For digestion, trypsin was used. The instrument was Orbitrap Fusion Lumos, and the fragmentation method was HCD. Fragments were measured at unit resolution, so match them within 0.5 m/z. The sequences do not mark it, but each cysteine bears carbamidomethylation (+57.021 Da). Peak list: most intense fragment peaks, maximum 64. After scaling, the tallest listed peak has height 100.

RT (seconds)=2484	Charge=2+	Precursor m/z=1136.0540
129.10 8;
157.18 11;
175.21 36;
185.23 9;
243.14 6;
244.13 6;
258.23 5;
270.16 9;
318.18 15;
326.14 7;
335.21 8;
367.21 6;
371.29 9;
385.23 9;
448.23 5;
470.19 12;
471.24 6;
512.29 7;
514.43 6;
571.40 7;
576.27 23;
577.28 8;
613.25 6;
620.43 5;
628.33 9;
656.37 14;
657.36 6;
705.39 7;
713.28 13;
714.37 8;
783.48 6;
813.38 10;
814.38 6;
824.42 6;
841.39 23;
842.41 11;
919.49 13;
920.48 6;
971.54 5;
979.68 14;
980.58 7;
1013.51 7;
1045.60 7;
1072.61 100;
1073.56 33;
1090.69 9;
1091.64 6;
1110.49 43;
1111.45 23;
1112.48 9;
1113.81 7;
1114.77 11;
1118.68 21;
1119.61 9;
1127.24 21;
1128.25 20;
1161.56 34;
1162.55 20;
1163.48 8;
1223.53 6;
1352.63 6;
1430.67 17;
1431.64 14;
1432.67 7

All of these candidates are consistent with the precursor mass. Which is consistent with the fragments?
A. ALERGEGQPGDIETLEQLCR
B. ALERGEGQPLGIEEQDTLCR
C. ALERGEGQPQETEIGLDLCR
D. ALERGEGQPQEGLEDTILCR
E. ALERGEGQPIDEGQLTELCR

A. How many b and y ions does each candidate match? 18 for A, 11 for B, 10 for C, 10 for D and 13 for E.

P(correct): 0.99
Explained peaks:
- y1, 175.21
- y2, 335.21
- y3, 448.23
- y4, 576.27
- y5, 705.39
- y7, 919.49
- y9, 1161.56
- y12, 1430.67
- y17^2, 979.68
- b2, 185.23
- b4, 470.19
- b6, 656.37
- b7, 713.28
- b8, 841.39
- b11, 1110.49
- b12, 1223.53
- b13, 1352.63
- y2-NH3, 318.18
- b8-NH3, 824.42
- a6, 628.33
- a8, 813.38
- a2 or y1-H2O, 157.18
- prec-H2O^2, 1127.24
- y4 isotope, 577.28
- b6 isotope, 657.36
- b7 isotope, 714.37
- b8 isotope, 842.41
- b11 isotope, 1111.45
- y9 isotope, 1162.55
- y12 isotope, 1431.64